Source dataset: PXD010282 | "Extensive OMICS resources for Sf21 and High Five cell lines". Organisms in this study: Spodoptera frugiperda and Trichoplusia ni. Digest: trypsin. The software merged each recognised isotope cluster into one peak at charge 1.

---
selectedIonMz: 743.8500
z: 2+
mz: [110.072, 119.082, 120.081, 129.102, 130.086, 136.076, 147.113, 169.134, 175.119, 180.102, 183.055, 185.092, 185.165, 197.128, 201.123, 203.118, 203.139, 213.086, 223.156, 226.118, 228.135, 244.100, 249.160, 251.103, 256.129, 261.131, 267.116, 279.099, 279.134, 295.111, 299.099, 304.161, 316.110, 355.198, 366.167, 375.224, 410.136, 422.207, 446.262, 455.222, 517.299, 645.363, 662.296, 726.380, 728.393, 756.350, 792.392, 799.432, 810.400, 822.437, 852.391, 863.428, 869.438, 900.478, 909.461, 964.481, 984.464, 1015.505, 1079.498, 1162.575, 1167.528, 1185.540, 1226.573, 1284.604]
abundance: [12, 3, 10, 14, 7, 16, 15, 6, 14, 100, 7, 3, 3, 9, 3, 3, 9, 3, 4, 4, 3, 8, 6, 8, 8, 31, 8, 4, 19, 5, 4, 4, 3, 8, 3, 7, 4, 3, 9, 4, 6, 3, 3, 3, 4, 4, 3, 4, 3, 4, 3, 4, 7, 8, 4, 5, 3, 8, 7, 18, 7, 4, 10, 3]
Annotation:
- 147.113: y1 +K
- 375.224: y3 +LD
- 446.262: y4 +A
- 517.299: y5 +A
- 645.363: y6 +Q
- 792.392: y7 +M(ox)
- 863.428: y8 +A
- 964.481: y9 +T
- 1079.498: y10 +D
- 1226.573: y11 +F
- 129.102: y1-H2O
- 130.086: y1-NH3
- 728.393: y7-CH4SO
- 799.432: y8-CH4SO
- 900.478: y9-CH4SO
- 1015.505: y10-CH4SO
- 1162.575: y11-CH4SO
- 197.128: b2-CH4SO
- 410.136: internal M(ox)FD
- 120.081: immonium F
ID: IM(ox)FDTAM(ox)QAALDK
Certainty: confident
Modified residues: oxidation on M2 and oxidation on M7; Elemental formula: C63H103N15O22S2; Theoretical neutral mass: 1485.6844 Da; Precursor mass error: +0.7 ppm; Bonds covered: 10 of 12; Measured neutral mass: 1485.685 Da; Order taken from the database: I1-M2, L11-D12